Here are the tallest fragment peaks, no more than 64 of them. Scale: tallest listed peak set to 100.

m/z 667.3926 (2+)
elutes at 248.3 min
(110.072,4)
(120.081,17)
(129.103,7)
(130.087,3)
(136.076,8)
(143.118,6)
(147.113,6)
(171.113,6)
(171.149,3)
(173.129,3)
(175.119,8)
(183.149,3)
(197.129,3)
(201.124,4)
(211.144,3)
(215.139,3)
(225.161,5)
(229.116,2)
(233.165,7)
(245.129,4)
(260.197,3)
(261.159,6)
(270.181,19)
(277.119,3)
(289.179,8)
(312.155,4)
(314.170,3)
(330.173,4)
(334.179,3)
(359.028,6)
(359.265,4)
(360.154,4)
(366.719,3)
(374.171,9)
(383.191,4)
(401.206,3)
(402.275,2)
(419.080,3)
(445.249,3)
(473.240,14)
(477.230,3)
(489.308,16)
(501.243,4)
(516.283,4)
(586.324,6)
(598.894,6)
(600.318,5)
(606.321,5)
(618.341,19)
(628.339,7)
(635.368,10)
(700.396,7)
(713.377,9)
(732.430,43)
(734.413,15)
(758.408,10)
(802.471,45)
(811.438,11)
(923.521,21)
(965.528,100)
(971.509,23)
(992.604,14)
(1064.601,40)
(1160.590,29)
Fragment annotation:
147.11: y1
402.28: y4
489.31: y5
618.34: y6
802.47: y8
965.53: y9
1064.60: y10
171.11: b2
270.18: b3
129.10: y1-H2O
130.09: y1-NH3
201.12: y2-NH3
143.12: a2
314.17: int(ALE)
334.18: int(VYA)
401.21: int(ALES)
136.08: imm Y
Peptide candidates: {"GLVVYALESLAAK": "very strong"}
PTMs: none | Calculated mass: 1332.7653 Da | Explained intensity: 44% | Cleavages seen: 8 of 12 | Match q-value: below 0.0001 | Precursor neutral mass: 1332.771 Da

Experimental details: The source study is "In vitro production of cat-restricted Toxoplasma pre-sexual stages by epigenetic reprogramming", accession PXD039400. The study's record names Homo sapiens and Toxoplasma gondii RH. Experimental condition: strain: RH AP2XII-1 mAID / AP2XI-2 mAID; material: infected human foreskin fibroblast cells; genotype: AP2XII-1 and AP2XI-2 conditional double knockdown (auxin-inducible degron); treatment: indole-3-acetic acid (AP2 depletion); time: 48 h; medium: DMEM with 10% fetal bovine serum. Enzyme used for proteolysis: trypsin. MS/MS acquired on Q Exactive HF.